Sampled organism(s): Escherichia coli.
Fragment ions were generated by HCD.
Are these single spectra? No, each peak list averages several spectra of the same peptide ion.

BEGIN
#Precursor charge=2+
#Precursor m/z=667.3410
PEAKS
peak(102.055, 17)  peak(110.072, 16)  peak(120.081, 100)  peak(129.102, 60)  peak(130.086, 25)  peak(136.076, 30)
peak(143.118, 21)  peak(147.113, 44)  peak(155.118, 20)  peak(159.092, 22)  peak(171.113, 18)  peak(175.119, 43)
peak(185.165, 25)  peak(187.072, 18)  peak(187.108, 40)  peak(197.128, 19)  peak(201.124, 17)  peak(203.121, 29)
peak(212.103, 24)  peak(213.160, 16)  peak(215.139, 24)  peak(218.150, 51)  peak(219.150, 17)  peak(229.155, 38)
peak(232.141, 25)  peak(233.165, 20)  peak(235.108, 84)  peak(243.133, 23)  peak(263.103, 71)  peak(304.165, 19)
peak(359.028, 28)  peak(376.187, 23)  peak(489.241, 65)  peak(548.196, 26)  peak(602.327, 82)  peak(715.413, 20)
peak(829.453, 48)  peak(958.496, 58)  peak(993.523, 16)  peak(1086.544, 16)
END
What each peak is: 102.055 = E immonium, 120.081 = F immonium, 143.118 = int(LG-CO), 171.113 = int(LG), 175.119 = y1, 187.072 = int(EG), 215.139 = int(IE-CO), 232.141 = y2, 235.108 = a2, 243.133 = int(IE), 263.103 = b2, 376.187 = b3, 489.241 = y5, 602.327 = y6, 715.413 = y7, 829.453 = y8, 958.496 = y9
Peptide call: DFIENILGAEGR (confident)
Modified residues: none | Elemental formula: C58H92N16O20 | Theoretical neutral mass: 1332.6674 Da | Backbone bonds with an ion: 8 of 11